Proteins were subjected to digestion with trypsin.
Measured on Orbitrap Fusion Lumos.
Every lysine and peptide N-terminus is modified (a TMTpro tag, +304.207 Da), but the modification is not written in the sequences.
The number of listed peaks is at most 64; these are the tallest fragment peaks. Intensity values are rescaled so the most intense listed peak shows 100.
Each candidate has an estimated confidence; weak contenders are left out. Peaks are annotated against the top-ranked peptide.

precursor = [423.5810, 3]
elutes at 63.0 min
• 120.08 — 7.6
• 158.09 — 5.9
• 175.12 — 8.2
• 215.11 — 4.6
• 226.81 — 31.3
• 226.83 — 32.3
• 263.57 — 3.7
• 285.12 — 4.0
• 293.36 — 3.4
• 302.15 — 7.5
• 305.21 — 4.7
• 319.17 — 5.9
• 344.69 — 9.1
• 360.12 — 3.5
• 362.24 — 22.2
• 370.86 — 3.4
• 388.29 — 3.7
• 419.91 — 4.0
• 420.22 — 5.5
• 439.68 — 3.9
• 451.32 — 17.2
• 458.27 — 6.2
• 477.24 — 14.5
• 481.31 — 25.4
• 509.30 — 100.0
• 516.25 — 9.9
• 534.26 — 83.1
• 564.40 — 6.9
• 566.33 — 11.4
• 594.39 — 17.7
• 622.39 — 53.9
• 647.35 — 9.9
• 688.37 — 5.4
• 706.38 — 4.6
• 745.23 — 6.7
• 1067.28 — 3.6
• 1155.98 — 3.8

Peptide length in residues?
10 residues long.

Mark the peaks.
120.08 (imm(F)) | 158.09 (y1-NH3) | 175.12 (y1) | 215.11 (y2-NH3) | 302.15 (y3-NH3) | 305.21 (cleaved tag) | 319.17 (y3) | 362.24 (b1) | 420.22 (y4) | 477.24 (y5) | 481.31 (a2) | 509.30 (b2) | 516.25 (y6-H2O) | 534.26 (y6) | 594.39 (a3) | 622.39 (b3) | 647.35 (y7)

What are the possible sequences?
GFLIGGTSGR - near certain, 99%

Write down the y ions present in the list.
y1, y3, y4, y5, y6 and y7.

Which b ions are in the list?
b1, b2 and b3.

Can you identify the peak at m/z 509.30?
m/z 509.30, ion b2, the first 2 residues (GF), charge 1+.

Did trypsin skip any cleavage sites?
Count: 0.